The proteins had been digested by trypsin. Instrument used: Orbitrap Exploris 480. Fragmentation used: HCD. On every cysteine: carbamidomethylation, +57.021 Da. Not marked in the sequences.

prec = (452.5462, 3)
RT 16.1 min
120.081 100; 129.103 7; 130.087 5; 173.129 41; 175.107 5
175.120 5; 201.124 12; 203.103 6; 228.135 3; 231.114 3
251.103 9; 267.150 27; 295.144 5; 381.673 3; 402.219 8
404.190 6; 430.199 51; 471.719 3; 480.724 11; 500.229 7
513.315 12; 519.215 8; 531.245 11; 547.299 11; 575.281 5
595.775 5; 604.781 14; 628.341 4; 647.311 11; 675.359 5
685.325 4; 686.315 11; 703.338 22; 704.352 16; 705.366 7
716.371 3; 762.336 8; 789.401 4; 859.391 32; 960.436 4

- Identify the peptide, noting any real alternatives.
  FFTTPDKDNDR (prob. 99%)

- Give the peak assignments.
  175.120 y1 | 404.190 y3 | 519.215 y4 | 647.311 y5 | 762.336 y6 | 381.673 y6^2 | 859.391 y7 | 430.199 y7^2 | 960.436 y8 | 480.724 y8^2 | 531.245 y9^2 | 604.781 y10^2 | 295.144 b2 | 251.103 y4-H2O^2 | 471.719 y8-H2O^2 | 595.775 y10-H2O^2 | 267.150 a2 | 175.107 internal-TT-CO | 203.103 internal-TT | 120.081 Imm-F